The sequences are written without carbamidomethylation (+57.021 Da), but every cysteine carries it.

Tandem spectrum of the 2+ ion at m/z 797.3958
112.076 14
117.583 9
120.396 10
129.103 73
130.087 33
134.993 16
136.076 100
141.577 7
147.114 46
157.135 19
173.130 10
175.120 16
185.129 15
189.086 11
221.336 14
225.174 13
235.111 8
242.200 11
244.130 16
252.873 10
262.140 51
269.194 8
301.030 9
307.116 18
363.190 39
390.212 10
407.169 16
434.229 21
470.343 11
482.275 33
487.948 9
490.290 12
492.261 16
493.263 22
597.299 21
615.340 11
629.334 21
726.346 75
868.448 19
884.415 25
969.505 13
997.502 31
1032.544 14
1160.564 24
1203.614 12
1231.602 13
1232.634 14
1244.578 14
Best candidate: RLPDEN(deam)GTIYATDK
Confidence in the match: high
Alternatives: -
Modifications: deamidation on N6 | Elemental formula: C68H108N18O26 | Order not shown by the fragments: R1-D4, E5-N6, G7-T8
Peak annotations:
129.103,y1-H2O
130.087,y1-NH3
136.076,imm(Y)
147.114,y1
235.111,int. YA
242.200,a2
244.130,y2-H2O
262.140,y2
363.190,y3
434.229,y4
482.275,b4
726.346,b6
868.448,y8
884.415,b8
969.505,a9
997.502,b9
1160.564,b10
1203.614,a11
1231.602,b11

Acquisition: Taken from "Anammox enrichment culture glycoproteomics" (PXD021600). The study's record names Candidatus Kuenenia stuttgartensis and Candidatus Brocadia sapporoensis. Recorded for this sample: material: enrichment culture biomass. Digestion was done with trypsin. Measured on Q Exactive (HCD).